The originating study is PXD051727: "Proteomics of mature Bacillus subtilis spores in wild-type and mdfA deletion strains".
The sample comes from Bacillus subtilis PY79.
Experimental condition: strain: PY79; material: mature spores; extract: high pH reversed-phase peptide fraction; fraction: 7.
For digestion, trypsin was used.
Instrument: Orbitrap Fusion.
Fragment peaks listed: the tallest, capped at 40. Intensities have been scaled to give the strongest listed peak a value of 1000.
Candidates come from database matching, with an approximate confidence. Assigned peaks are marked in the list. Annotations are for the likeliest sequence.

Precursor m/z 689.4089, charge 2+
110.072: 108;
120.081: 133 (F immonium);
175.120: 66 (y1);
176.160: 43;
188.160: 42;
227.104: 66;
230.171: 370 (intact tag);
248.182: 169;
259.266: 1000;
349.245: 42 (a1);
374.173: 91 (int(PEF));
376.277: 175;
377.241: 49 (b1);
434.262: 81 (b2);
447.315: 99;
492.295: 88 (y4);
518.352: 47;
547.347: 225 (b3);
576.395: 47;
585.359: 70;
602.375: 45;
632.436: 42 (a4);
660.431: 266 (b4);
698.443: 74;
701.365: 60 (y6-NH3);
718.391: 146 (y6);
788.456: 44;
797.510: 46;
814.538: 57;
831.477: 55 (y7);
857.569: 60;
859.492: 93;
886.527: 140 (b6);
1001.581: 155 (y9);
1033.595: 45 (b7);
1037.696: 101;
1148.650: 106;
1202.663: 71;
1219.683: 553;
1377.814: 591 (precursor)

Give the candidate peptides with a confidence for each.
#1 [TMT6plex]-FGLIPEFIGR - 0.99